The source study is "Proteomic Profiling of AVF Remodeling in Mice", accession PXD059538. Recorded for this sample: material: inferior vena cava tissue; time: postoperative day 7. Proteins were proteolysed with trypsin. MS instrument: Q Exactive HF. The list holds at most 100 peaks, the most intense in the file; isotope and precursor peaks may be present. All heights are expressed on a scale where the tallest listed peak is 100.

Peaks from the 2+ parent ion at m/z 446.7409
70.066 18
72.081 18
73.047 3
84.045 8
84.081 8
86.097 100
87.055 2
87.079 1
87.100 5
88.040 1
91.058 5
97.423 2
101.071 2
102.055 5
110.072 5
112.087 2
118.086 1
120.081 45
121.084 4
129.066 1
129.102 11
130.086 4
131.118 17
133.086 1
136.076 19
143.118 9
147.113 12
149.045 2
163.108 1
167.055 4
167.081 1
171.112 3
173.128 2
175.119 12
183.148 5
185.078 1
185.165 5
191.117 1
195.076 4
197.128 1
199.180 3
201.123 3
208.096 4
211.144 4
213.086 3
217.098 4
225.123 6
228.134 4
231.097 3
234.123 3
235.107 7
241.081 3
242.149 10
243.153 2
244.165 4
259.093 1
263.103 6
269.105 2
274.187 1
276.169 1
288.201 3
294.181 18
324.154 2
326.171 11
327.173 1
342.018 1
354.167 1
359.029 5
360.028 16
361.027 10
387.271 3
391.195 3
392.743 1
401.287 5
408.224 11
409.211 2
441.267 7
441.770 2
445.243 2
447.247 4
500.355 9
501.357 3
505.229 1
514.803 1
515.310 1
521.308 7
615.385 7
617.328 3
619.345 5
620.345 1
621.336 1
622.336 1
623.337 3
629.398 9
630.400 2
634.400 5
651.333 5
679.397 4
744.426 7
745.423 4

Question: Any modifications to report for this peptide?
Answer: No modification to report.

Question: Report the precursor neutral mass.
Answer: From (m/z − 1.00728) × 2 we get 891.467 Da.

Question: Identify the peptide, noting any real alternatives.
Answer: EELINFK
How sure: secure, 98%
Competing matches: none found

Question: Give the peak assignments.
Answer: y1 147.113, y2 294.181, y3 408.224, y4 521.308, b2 259.093, y1-H2O 129.102, y1-NH3 130.086, y2-H2O 276.169, y3-NH3 391.195, b2-H2O 241.081, b3-H2O 354.167, a1 102.055, a2 231.097, imm E-H2O 84.045, imm K-NH3 84.081, imm L/I 86.097, imm N 87.055, imm F 120.081, imm L/I 13C 87.100, imm F 13C 121.084

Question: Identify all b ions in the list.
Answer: b2.